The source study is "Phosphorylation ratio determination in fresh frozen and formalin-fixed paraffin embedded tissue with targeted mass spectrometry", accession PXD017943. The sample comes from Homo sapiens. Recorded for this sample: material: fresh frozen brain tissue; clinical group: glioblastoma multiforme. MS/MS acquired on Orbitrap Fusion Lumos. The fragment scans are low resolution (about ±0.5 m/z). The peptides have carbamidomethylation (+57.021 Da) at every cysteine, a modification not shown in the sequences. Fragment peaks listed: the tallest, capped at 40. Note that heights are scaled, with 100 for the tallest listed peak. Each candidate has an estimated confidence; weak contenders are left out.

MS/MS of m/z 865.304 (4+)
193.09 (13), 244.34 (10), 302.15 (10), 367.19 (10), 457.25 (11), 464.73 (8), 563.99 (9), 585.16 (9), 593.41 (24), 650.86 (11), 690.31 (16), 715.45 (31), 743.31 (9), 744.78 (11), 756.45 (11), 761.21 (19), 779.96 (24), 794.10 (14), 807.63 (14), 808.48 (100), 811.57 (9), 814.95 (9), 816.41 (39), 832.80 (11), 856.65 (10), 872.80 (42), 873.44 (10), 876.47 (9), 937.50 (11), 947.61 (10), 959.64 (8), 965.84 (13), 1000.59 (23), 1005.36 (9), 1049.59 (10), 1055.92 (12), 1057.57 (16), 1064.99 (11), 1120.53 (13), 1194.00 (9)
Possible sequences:
* DGES[Phospho]DGFADEEES[Phospho]GEEGEEDQEEGREPGAGR, probability 0.99
Modified residues: phosphorylation on S4 and phosphorylation on S13; Molecular formula: C128H190N38O71P2; Matched intensity: 59%; Protein match: Nestin (NES, P48681); Species: Homo sapiens; Measured neutral mass: 3457.187 Da; Residues whose order the peaks leave open: D1-E3, S4-E11, G17-E18, E23-E26, P27-R31
Peak annotations: 302.15 = b(3), 457.25 = y(5), 464.73 = y(9)++, 593.41 = y(11)++, 650.86 = y(12)++, 690.31 = b(7)-H3PO4, 715.45 = y(13)++, 743.31 = y(20)+++, 761.21 = b(8)-H3PO4, 808.48 = y(15)++, 872.80 = y(16)++, 937.50 = y(17)++, 965.84 = y(18)++, 1000.59 = y(19)-H3PO4++, 1005.36 = b(10)-H3PO4, 1049.59 = y(19)++, 1057.57 = y(10), 1064.99 = y(20)-H3PO4++, 1194.00 = y(22)-H3PO4++